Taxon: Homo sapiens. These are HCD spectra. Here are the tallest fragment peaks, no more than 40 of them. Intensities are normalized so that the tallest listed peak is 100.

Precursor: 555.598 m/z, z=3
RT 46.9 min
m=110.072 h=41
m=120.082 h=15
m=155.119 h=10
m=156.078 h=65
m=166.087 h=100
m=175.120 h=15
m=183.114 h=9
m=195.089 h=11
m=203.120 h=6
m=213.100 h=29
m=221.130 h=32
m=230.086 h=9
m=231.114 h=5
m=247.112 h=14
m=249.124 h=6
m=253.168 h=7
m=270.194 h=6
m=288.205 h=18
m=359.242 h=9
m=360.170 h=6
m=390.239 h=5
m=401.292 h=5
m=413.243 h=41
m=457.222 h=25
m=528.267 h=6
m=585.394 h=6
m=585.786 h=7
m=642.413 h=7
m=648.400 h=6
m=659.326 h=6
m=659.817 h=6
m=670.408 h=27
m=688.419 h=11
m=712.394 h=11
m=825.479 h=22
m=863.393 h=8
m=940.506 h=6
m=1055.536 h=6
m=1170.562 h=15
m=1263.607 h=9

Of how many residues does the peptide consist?
14 residues in total.

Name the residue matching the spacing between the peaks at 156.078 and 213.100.
The gap comes to 57.022. The residue that fits is glycine (G), residue mass 57.021.

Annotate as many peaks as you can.
y1+ 156.078, imm. H 110.072, y7++ 413.243, int(TF-CO) 221.130, y2+ 213.100, y4+ 457.222, y7+ 825.479, y10+ 1170.562, imm. F 120.082, b2+ 247.112, y2-H2O+ 195.089, y6+ 712.394, b2-CH4SO+ 183.114, y10++ 585.786, int(IR) 270.194, y8+ 940.506, y9+ 1055.536, int(TF) 249.124, y9++ 528.267, y3+ 360.170, int(TF-H2O) 231.114

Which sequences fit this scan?
  VM(ox)TFDDDIRVPFGH	confident